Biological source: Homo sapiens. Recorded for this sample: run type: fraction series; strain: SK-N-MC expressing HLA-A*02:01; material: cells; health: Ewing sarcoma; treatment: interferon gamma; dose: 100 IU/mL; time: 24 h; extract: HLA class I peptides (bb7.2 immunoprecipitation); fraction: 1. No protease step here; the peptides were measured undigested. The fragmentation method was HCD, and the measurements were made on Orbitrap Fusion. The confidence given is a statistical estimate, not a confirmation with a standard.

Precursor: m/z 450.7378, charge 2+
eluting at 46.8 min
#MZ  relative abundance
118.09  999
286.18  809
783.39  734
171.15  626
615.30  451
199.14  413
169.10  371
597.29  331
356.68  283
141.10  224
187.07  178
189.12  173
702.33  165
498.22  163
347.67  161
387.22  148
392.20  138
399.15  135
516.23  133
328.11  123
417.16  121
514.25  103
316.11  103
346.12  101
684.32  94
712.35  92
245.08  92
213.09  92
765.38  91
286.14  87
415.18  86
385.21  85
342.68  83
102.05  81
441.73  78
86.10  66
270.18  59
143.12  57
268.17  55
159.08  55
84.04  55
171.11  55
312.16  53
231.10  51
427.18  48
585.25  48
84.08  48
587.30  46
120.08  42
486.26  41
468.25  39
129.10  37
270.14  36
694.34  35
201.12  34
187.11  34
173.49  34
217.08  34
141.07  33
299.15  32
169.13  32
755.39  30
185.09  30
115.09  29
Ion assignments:
- y1, 118.09
- y2, 189.12
- y3, 286.18
- y4, 387.22
- y7, 702.33
- b2, 199.14
- b3, 270.18
- b4, 385.21
- b5, 514.25
- b6, 615.30
- b7, 712.35
- b8, 783.39
- y2-18, 171.11
- y3-18, 268.17
- y7-18, 684.32
- b6-18, 597.29
- b7-18, 694.34
- b8-18, 765.38
- a2, 171.15
- a5, 486.26
- a6, 587.30
- a8, 755.39
- p-18^2+, 441.73
- internal-PA-28, 141.10
- internal-AD-28, 159.08
- internal-PA, 169.10
- internal-AD, 187.07
- internal-ET-18, 213.09
- internal-DE-28, 217.08
- internal-ET, 231.10
- internal-DE, 245.08
- internal-TPA, 270.14
- internal-VAD, 286.14
- internal-ADE, 316.11
- internal-DET-18, 328.11
- internal-DET, 346.12
- internal-VADE, 415.18
- internal-ADET, 417.16
- immonium E-18, 84.04
- immonium E, 102.05
Match: VVADETPAV (0.99)
Modifications: none; Chemical formula: C39H65N9O15; Calculated mass: 899.4600 Da; Error: +1.1 ppm; Backbone bonds with an ion: 7 of 8; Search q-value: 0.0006; Order not shown by the fragments: none